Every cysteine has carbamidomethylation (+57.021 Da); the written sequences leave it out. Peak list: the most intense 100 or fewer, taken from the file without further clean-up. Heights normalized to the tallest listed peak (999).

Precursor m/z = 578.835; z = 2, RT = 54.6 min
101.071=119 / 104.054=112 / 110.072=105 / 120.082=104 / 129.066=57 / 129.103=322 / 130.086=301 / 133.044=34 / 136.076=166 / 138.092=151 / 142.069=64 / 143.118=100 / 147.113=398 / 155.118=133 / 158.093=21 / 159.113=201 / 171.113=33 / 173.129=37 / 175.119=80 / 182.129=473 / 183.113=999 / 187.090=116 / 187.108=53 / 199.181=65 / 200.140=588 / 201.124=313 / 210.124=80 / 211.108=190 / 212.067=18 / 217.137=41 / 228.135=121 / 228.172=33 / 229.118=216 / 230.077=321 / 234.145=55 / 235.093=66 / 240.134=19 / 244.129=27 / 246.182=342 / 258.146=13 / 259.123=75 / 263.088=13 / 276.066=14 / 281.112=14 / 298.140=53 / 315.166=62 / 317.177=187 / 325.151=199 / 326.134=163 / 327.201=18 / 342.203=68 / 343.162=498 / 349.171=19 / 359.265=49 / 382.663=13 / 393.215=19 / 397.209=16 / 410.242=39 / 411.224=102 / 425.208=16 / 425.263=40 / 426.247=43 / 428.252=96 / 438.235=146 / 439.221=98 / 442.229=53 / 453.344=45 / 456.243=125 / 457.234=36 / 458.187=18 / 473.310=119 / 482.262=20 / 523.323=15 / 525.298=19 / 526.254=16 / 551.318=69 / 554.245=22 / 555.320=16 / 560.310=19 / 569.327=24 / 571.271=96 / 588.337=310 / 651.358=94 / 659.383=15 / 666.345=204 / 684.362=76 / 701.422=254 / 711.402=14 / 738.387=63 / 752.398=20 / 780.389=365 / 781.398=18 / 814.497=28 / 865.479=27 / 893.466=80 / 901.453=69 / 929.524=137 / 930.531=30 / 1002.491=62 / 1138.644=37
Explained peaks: 101.071 is a1 | 129.103 is y1-18 | 130.086 is y1-17 | 147.113 is y1 | 200.140 is a2 | 201.124 is internal-DL-28 | 210.124 is b2-18 | 211.108 is b2-17 | 228.135 is b2 | 228.172 is y2-18 | 229.118 is internal-DL | 230.077 is internal-DN | 246.182 is y2 | 315.166 is a3 | 325.151 is b3-18 | 326.134 is b3-17 | 327.201 is internal-NIV | 342.203 is y6-18(2+) | 343.162 is b3 | 359.265 is y3 | 428.252 is a4 | 438.235 is b4-18 | 439.221 is b4-17 | 442.229 is internal-DNIV | 456.243 is b4 | 457.234 is internal-DLID | 473.310 is y4 | 551.318 is b5-18 | 569.327 is b5 | 588.337 is y5 | 666.345 is b6-18 | 684.362 is b6 | 701.422 is y6 | 780.389 is b7-18 | 781.398 is b7-18 13C | 814.497 is y7 | 893.466 is b8-18 | 929.524 is y8 | 930.531 is y8 13C
Call: QVDLIDNIVK (0.99)
Chemical formula: C51H89N13O17 | Calculated mass: 1155.6499 Da | Bonds covered: 8 of 9 | Protein: Asparagine synthetase domain-containing protein (HMPREF9195_00274, A0AA87TFI8) | Measured neutral mass: 1155.655 Da | Stretches of unproven order: Q1-V2
Probable second peptide in the scan: MMIDGWTYSPEHLR [z=3] - 175.119 is y1 | 263.088 is b2 | 425.263 is y3 | 651.358 is y5 | 738.387 is y6 | 901.453 is y7

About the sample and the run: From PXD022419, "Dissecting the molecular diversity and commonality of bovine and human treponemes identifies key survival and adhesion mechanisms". Experimental condition: material: cell pellet. Enzyme used for proteolysis: trypsin. The peptides were measured on Q Exactive.